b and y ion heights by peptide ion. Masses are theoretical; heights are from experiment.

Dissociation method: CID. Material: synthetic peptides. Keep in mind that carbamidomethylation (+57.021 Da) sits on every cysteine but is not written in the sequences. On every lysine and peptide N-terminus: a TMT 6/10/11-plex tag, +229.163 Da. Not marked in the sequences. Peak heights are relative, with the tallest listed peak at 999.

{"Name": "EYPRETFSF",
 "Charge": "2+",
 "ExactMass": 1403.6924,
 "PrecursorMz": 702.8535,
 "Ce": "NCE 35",
 "moz": [253.118, 359.213, 388.219, 400.187, 452.740, 503.264, 522.276, 523.751, 576.798, 619.329, 620.314, 775.430, 786.378, 883.431, 904.473, 1005.520, 1046.494, 1152.589, 1239.621],
 "relInt": [110, 559, 250, 30, 240, 180, 609, 110, 300, 70, 999, 60, 40, 529, 20, 30, 749, 70, 30],
 "assignment": ["y2+", "b1+", "b4++", "y3+", "b5++", "b6++", "b2+", "y8++", "b7++", "b3+", "b8++", "b4+", "y6+", "y7+", "b5+", "b6+", "y8+", "b7+", "b8+"]}

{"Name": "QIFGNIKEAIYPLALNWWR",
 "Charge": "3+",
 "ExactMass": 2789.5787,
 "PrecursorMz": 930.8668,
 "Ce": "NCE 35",
 "moz": [358.229, 361.198, 471.313, 528.293, 547.278, 609.825, 618.381, 630.397, 661.320, 666.367, 675.403, 694.919, 701.885, 730.437, 766.406, 774.405, 786.979, 789.446, 845.442, 868.511, 902.530, 917.037, 945.035, 958.526, 973.579, 1001.577, 1009.098, 1055.578, 1058.599, 1065.640, 1087.110, 1122.661, 1160.644, 1215.701, 1217.186, 1218.642, 1259.788, 1308.741, 1331.726, 1388.830, 1402.763, 1459.867, 1531.806, 1572.951, 1736.015, 1889.063],
 "relInt": [120, 20, 100, 30, 30, 130, 80, 180, 80, 10, 30, 450, 40, 639, 60, 120, 619, 120, 200, 999, 360, 20, 110, 60, 60, 80, 110, 639, 40, 110, 140, 190, 370, 70, 210, 430, 20, 130, 170, 20, 180, 10, 80, 40, 30, 20],
 "assignment": ["b1+", "y2+", "b2+", "y8++", "y3+", "y9++", "b3+", "b7++", "y4+", "y10++", "b4+", "b8++", "y11++", "b9++", "y12++", "y5+", "b10++", "b5+", "y6+", "b11++", "b6+", "b12++", "y13++", "y7+", "b13++", "y14++", "b14++", "y8+", "y15++", "b15++", "y16++", "b16++", "y17++", "b17++", "y18++", "y9+", "b7+", "b18++", "y10+", "b8+", "y11+", "b9+", "y12+", "b10+", "b11+", "y13+"]}

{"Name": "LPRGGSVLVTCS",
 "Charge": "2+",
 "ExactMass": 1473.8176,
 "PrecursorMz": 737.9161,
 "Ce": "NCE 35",
 "moz": [266.081, 343.254, 367.128, 399.245, 440.307, 448.779, 466.197, 505.321, 518.266, 554.856, 566.793, 579.281, 596.408, 605.379, 678.349, 685.395, 710.451, 797.483, 822.403, 879.424, 896.552, 1009.636, 1035.525, 1108.704, 1132.578, 1209.752],
 "relInt": [90, 240, 90, 20, 10, 90, 20, 350, 10, 529, 10, 40, 240, 539, 80, 999, 240, 20, 20, 80, 120, 340, 10, 470, 619, 160],
 "assignment": ["y2+", "b1+", "y3+", "b6++", "b2+", "b7++", "y4+", "b8++", "y10++", "b9++", "y11++", "y5+", "b3+", "b10++", "y6+", "b11++", "b5+", "b6+", "y8+", "y9+", "b7+", "b8+", "y10+", "b9+", "y11+", "b10+"]}

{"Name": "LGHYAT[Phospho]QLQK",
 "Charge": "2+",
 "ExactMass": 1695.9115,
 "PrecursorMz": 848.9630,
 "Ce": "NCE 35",
 "moz": [343.254, 376.276, 386.221, 400.276, 463.749, 499.268, 504.334, 537.335, 540.758, 580.799, 597.299, 617.418, 649.329, 661.329, 677.840, 700.398, 745.477, 771.435, 926.491, 997.528, 1080.508, 1160.591, 1193.592, 1297.650, 1321.650, 1354.672],
 "relInt": [80, 290, 10, 60, 20, 20, 150, 100, 30, 20, 50, 200, 20, 999, 120, 150, 589, 260, 30, 20, 20, 40, 60, 20, 110, 30],
 "assignment": ["b1+", "y1+", "b5++", "b2+", "y5++", "y6++", "y2+", "b3+", "b7++", "y7++", "b8++", "y3+", "y8++", "b9++", "y9++", "b4+", "y4+", "b5+", "y5+", "y6+", "b7+", "y7+", "b8+", "y8+", "b9+", "y9+"]}